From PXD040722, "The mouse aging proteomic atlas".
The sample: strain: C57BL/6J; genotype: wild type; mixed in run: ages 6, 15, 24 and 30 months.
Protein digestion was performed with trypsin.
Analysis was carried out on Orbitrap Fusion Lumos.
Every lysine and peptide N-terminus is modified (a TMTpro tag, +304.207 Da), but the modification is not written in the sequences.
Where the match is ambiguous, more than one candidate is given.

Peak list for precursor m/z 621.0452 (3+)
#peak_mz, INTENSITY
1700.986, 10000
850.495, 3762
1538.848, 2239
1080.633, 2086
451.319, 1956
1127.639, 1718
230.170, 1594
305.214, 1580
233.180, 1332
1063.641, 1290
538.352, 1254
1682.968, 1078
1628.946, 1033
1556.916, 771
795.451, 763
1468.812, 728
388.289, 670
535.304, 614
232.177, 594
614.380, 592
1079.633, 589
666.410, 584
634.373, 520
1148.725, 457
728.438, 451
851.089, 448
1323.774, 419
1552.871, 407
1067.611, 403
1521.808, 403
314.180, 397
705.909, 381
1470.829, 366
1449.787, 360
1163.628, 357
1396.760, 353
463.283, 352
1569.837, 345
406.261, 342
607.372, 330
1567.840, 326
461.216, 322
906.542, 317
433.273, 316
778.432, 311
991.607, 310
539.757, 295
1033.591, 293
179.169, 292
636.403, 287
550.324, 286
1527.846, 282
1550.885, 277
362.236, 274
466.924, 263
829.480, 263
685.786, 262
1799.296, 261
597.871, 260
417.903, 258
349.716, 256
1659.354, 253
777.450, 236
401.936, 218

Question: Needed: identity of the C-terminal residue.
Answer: Lysine (K).

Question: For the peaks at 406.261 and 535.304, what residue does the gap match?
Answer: A residue mass of 129.043, that of glutamate (E), matches the observed gap of 129.043.

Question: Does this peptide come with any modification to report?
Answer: No, none.

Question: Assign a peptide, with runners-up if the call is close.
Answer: TEVKQESK
Estimated confidence: secure
Runners-up: none

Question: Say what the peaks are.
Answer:
451.319,y(1)
305.214,cleaved tag
538.352,y(2)
795.451,y(4)
535.304,b(2)
614.380,y(5)²⁺
634.373,b(3)
728.438,y(7)²⁺
1323.774,b(6)
705.909,b(7)²⁺
406.261,b(1)
778.432,y(4)-NH3
597.871,b(5)²⁺

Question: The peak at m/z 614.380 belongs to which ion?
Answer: The identity of the m/z 614.380 peak is y(5)²⁺: the last 5 residues (KQESK), charge 2+.

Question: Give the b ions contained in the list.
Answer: b1, b2, b3, b5, b6 and b7.

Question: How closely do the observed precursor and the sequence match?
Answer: m/z calculated: 621.0452. Resulting error: 0.0 ppm.